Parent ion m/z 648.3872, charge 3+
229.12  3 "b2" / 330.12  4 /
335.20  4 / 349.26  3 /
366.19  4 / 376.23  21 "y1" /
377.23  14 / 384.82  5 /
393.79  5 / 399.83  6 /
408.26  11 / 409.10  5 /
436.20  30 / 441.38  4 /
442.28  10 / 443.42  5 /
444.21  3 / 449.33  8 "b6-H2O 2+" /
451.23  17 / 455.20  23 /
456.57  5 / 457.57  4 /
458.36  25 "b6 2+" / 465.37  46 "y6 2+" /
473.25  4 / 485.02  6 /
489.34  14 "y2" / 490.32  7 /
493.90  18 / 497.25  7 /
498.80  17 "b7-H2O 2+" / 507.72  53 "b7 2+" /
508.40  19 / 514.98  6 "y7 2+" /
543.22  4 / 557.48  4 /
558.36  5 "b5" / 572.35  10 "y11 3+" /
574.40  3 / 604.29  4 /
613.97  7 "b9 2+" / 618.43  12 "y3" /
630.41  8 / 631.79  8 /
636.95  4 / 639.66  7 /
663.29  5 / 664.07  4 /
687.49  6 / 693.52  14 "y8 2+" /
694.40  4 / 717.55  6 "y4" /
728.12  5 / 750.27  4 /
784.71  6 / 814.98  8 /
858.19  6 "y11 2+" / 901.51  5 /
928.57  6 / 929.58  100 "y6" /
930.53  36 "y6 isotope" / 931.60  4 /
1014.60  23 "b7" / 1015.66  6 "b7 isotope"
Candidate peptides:
1. VESEIK(tmt)VPDVELK(tmt) [99%]
PTMs: a TMT 6/10/11-plex tag on K6 and a TMT 6/10/11-plex tag on K13; Monoisotopic mass: 1942.1392 Da; Precursor mass error: +0.3 ppm; Bond coverage: 8 of 12; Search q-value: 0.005; Protein match: Neuroblast differentiation-associated protein AHNAK (AHNAK, Q09666); Residues: 843-855; Order taken from the database: V1-E2, S3-I5, P8-D9

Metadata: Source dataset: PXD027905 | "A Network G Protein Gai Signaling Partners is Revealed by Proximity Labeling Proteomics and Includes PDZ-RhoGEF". The sample comes from Homo sapiens. Proteins were proteolysed with trypsin. Run on Orbitrap Fusion, fragmented with CID. Low-resolution MS/MS; allow 0.5 m/z on fragment masses.